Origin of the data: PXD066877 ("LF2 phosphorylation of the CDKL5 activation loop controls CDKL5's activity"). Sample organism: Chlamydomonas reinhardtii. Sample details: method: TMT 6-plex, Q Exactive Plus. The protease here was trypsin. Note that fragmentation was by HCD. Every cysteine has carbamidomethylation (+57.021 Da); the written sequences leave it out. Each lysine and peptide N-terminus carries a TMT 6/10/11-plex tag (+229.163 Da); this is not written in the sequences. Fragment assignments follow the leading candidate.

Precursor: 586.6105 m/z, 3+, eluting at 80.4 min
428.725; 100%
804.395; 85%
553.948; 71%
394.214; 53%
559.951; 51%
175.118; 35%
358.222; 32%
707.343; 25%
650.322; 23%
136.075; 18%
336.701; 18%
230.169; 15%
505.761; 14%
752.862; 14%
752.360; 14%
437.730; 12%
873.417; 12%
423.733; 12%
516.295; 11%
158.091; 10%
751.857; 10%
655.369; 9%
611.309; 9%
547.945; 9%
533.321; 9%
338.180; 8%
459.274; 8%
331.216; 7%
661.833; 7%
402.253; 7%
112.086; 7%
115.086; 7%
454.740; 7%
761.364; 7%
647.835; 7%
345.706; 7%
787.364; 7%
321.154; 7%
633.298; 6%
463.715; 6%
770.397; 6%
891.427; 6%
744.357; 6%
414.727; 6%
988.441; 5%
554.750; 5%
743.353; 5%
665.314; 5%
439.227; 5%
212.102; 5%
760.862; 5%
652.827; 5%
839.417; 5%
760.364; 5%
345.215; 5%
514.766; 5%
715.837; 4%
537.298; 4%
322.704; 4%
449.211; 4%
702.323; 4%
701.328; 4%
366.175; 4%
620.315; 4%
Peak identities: 112.086 [R-NH3 immonium] | 136.075 [Y immonium] | 158.091 [y1-NH3] | 175.118 [y1] | 212.102 [internal PN] | 230.169 [tag ion] | 321.154 [y2-NH3] | 331.216 [b1] | 336.701 [b5 2+] | 338.180 [y2] | 366.175 [internal PGPN] | 394.214 [b6 2+] | 402.253 [b2] | 428.725 [b7-H3PO4 2+] | 439.227 [y3] | 459.274 [b3] | 505.761 [b9-H3PO4 2+] | 516.295 [b4] | 553.948 [p-H3PO4 3+] | 554.750 [b9 2+] | 611.309 [b11-H3PO4 2+] | 633.298 [y5-NH3] | 650.322 [y5] | 655.369 [b5-NH3] | 661.833 [b12-H3PO4 2+] | 665.314 [y13-H3PO4 2+] | 707.343 [y6] | 770.397 [b6-NH3] | 787.364 [y7-NH3] | 804.395 [y7] | 873.417 [y8-H3PO4] | 988.441 [y9-H3PO4]
Leading candidate: TAGGRDS(+79.97)PGPNTYR (99%)
Elemental formula: C67[13C]4H114N22[15N]O27P | Bond coverage: 12 of 13 | Source protein: Uncharacterized protein (CHLRE_06g261900v5, A8HXB8) | Residues: 145-158